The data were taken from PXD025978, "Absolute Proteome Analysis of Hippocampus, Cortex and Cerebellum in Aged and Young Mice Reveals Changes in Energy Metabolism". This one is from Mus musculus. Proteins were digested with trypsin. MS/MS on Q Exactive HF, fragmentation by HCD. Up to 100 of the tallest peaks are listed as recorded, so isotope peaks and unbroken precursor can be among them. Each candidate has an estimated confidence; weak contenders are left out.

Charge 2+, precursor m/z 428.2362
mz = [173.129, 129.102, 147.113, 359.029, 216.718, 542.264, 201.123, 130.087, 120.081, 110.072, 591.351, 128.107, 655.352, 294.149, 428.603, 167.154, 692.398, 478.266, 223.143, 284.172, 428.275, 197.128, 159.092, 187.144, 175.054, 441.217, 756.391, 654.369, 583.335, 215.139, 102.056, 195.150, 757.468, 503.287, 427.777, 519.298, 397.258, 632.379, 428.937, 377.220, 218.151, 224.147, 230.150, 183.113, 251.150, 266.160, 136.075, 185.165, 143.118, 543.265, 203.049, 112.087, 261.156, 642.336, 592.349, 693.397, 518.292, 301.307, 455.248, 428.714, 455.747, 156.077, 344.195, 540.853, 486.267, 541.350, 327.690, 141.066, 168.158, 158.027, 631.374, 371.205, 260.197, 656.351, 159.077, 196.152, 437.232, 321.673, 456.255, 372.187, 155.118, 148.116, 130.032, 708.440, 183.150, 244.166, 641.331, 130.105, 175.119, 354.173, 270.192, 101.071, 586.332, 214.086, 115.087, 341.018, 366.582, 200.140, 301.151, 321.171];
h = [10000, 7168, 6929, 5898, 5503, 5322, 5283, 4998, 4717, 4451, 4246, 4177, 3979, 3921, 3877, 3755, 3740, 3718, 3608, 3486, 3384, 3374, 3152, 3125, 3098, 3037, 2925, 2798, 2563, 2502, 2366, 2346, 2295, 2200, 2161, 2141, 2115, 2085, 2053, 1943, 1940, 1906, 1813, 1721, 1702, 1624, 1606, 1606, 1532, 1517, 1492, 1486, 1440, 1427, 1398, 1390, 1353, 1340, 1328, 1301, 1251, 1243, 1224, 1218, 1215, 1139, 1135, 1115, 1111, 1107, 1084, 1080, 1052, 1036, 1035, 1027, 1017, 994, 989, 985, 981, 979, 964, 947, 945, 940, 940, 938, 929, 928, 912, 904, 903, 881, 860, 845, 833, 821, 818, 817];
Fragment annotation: 147.113 y1; 294.149 y2; 441.217 y3; 542.264 y4; 655.352 y5; 756.391 y6; 201.123 b2; 129.102 y1-H2O; 130.087 y1-NH3; 230.150 y2-CH4SO; 377.220 y3-CH4SO; 478.266 y4-CH4SO; 591.351 y5-CH4SO; 692.398 y6-CH4SO; 183.113 b2-H2O; 173.129 a2; 120.081 Imm-F; 130.105 y1-H2O 13C; 148.116 y1 13C; 543.265 y4 13C; 592.349 y5-CH4SO 13C; 656.351 y5 13C; 693.397 y6-CH4SO 13C
Rank 1: VTITFM[Oxidation]K 99%
Elemental formula: C39H66N8O11S
Calculated monoisotopic mass: 854.4572 Da
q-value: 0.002
Species: Mus musculus
Residues whose order the peaks leave open: none